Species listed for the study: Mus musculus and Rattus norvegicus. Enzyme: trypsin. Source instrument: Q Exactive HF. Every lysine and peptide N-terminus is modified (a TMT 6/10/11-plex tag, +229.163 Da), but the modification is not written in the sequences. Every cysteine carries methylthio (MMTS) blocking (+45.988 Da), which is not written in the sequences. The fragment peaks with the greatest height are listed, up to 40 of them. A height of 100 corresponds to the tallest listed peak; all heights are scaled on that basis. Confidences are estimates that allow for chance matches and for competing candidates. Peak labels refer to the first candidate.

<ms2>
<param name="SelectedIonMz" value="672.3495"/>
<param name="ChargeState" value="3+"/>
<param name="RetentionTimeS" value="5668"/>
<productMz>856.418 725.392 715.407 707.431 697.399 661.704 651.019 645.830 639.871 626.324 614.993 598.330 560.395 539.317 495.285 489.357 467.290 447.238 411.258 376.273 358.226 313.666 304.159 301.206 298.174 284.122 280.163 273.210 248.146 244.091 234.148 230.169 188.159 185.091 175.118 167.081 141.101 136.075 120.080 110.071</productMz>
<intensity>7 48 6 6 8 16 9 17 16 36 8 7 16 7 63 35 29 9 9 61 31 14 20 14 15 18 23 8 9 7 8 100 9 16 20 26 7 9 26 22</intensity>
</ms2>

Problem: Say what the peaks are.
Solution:
- whole tag, 230.169
- b3, 495.285
- y1, 376.273
- b5, 725.392
- b4, 626.324
- y2, 489.357
- b2, 358.226
- a3, 467.290
- imm. H, 110.071
- int(PAD), 284.122
- y10^2, 645.830
- y3, 560.395
- b1, 301.206
- b4^2, 313.666
- prec-CH4SO^3, 651.019
- b3^2, 248.146
- a1, 273.210
- a5, 697.399
- a4, 598.330
- int(DQ), 244.091
- y4, 707.431

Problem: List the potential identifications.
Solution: AGHMVPADQGDM[+15.9949]ALK
Confidence: 99%